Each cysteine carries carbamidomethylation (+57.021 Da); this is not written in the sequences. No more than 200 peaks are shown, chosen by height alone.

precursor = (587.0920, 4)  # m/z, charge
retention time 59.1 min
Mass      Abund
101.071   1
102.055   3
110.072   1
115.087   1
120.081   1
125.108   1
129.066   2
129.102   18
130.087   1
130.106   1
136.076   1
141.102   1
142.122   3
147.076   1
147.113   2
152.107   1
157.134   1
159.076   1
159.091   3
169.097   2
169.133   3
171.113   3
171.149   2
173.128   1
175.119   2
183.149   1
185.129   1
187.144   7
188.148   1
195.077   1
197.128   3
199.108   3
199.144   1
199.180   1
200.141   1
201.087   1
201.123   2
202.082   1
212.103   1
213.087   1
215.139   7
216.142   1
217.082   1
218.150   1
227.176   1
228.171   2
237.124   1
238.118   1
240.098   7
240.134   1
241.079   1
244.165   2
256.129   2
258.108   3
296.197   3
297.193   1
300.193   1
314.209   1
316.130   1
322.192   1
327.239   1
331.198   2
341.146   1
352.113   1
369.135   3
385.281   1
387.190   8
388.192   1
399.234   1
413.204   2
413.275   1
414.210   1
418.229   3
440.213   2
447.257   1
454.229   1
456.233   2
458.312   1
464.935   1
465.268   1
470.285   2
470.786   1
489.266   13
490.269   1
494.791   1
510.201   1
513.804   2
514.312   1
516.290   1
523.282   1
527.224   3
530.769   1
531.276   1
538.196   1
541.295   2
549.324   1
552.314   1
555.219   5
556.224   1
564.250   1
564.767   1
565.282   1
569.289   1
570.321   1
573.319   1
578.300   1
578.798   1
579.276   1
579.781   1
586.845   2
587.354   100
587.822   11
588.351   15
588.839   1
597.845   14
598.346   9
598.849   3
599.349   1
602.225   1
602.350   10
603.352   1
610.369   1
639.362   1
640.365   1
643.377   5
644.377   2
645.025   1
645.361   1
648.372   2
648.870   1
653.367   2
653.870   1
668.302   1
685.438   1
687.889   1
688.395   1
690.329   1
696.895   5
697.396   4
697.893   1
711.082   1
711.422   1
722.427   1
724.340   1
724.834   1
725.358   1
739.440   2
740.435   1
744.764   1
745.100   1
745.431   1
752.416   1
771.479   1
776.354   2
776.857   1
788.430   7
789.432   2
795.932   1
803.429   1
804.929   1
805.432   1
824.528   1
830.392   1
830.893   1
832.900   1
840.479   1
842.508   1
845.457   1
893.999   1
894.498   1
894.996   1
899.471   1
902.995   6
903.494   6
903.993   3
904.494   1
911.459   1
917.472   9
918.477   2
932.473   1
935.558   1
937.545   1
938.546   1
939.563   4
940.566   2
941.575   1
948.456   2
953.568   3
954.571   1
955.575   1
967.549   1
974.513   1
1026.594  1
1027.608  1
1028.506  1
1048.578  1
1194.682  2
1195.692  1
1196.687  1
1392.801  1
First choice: LTVVKPVSEPTPASPAKPVTQAK, very strong
Modified residues: none | Chemical formula: C106H181N27O32 | Precursor mass error: +1.0 ppm | Explained intensity: 35% | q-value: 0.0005 | Residues the ladder does not order: P6-V7, P18-V19, T20-Q21
Explained peaks: [(147.113, "y1 +K"), (218.150, "y2 +A"), (447.257, "y4 +TQ"), (643.377, "y6 +PV"), (322.192, "y6²⁺"), (771.479, "y7 +K"), (842.508, "y8 +A"), (939.563, "y9 +P"), (470.285, "y9²⁺"), (1026.594, "y10 +S"), (513.804, "y10²⁺"), (549.324, "y11²⁺ +A"), (1194.682, "y12 +P"), (597.845, "y12²⁺"), (648.372, "y13²⁺ +T"), (696.895, "y14²⁺ +P"), (464.935, "y14³⁺"), (804.929, "y16²⁺ +SE"), (902.995, "y18²⁺ +PV"), (645.025, "y19³⁺ +K"), (711.082, "y21³⁺ +VV"), (744.764, "y22³⁺ +T"), (215.139, "b2 +LT"), (314.209, "b3 +V"), (413.275, "b4 +V"), (824.528, "b8"), (953.568, "b9 +E"), (129.102, "y1-H2O"), (130.087, "y1-NH3"), (200.141, "y2-H2O"), (201.123, "y2-NH3"), (588.839, "y12-H2O²⁺"), (639.362, "y13-H2O²⁺"), (687.889, "y14-H2O²⁺"), (795.932, "y16-H2O²⁺"), (845.457, "y17-H2O²⁺"), (197.128, "b2-H2O"), (296.197, "b3-H2O"), (935.558, "b9-H2O"), (187.144, "a2"), (385.281, "a4"), (238.118, "int. PAS-H2O"), (256.129, "int. PAS"), (297.193, "int. PAK"), (300.193, "int. TVV"), (327.239, "int. VVK"), (413.204, "int. PVSE"), (454.229, "int. PTPAS"), (552.314, "int. PASPAK"), (101.071, "imm. Q"), (102.055, "imm. E"), (130.106, "y1-H2O M+1"), (188.148, "a2 M+1"), (216.142, "b2 M+1"), (414.210, "int. PVSE M+1"), (465.268, "y14³⁺ M+1"), (470.786, "y9²⁺ M+1"), (598.346, "y12²⁺ M+1"), (598.849, "y12²⁺ M+2"), (599.349, "y12²⁺ M+3"), (644.377, "y6 M+1"), (645.361, "y19³⁺ M+1"), (648.870, "y13²⁺ M+1"), (688.395, "y14-H2O²⁺ M+1"), (697.396, "y14²⁺ M+1"), (697.893, "y14²⁺ M+2"), (711.422, "y21³⁺ M+1"), (745.100, "y22³⁺ M+1"), (745.431, "y22³⁺ M+2"), (805.432, "y16²⁺ M+1"), (903.494, "y18²⁺ M+1"), (903.993, "y18²⁺ M+2"), (904.494, "y18²⁺ M+3"), (940.566, "y9 M+1"), (941.575, "y9 M+2"), (954.571, "b9 M+1"), (955.575, "b9 M+2"), (1195.692, "y12 M+1"), (1196.687, "y12 M+2")]

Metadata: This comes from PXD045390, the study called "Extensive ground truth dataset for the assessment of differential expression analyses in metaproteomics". Cleavage enzyme: trypsin. Precursors were fragmented using HCD; instrument: Orbitrap Exploris 480.